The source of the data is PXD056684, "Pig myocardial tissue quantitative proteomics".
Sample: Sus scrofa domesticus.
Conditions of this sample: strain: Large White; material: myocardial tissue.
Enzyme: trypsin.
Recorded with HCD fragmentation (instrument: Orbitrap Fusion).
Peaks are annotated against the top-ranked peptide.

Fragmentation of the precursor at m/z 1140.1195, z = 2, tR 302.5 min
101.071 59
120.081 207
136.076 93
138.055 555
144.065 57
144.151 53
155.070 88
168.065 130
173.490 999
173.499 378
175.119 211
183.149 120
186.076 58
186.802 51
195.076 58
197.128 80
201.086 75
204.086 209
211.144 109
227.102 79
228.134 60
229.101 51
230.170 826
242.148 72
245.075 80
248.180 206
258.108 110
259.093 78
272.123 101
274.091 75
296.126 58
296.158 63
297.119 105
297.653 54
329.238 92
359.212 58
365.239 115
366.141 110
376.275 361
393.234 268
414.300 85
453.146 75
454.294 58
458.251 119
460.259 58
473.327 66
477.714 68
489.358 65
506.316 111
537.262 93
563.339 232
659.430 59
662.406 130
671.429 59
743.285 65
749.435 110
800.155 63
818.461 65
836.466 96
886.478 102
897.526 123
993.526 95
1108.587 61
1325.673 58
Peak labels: 175.12 y1 | 458.25 y3 | 886.48 y7 | 393.23 b1 | 506.32 b2 | 563.34 b3 | 662.41 b4 | 749.44 b5 | 836.47 b6 | 818.46 b6-H2O | 365.24 a1 | 272.12 internal SSP | 120.08 immonium F | 136.08 immonium Y | 230.17 cleaved tag
Candidates:
- [+229.1629]-YLGVSSPFLAEVLSEPWR (confidence 99%)
Molecular formula: C105[13C]4H164N23[15N]O29
Explained intensity: 32%
Cleavages seen: 9 of 17
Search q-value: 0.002
Measured neutral mass: 2278.224 Da